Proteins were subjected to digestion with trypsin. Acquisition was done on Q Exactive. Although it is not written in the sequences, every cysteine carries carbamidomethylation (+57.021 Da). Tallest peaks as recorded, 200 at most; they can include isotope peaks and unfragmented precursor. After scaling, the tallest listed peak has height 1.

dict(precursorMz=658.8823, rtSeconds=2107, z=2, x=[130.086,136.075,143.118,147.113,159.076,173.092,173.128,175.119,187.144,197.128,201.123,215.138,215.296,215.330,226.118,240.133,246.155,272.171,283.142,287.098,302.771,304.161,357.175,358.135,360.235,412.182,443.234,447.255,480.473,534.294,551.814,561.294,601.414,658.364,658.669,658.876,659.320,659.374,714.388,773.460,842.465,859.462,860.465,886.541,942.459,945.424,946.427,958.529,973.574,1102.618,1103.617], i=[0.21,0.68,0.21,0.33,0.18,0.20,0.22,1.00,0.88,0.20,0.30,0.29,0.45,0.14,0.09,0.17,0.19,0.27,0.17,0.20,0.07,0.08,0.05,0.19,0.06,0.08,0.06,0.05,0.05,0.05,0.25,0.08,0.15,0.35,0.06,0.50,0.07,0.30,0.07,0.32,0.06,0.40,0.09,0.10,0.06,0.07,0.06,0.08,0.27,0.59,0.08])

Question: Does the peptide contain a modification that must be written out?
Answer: No reportable modification.

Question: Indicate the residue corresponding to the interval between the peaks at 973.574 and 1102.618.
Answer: The spacing comes out at 129.044. That corresponds to glutamate (E), residue mass 129.043.

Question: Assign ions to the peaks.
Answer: 175.119: y1 +R, 360.235: y3 +GK, 601.414: y5 +LK, 773.460: y7 +GD, 886.541: y8 +L, 973.574: y9 +S, 1102.618: y10 +E, 551.814: y10^2, 215.138: b2 +TI, 197.128: b2-18, 187.144: a2, 658.876: prec^2, 173.128: int. SL-28, 201.123: int. SL, 659.374: prec^2 13C, 1103.617: y10 13C

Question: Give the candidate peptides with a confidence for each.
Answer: TIESLGDLKGKR
Certainty: 99%

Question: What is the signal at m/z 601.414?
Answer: The signal at m/z 601.414 is annotated y5: the last 5 residues (LKGKR), charge 1+.

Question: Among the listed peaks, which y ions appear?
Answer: y1, y3, y5, y7, y8, y9 and y10.

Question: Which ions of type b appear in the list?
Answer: b2.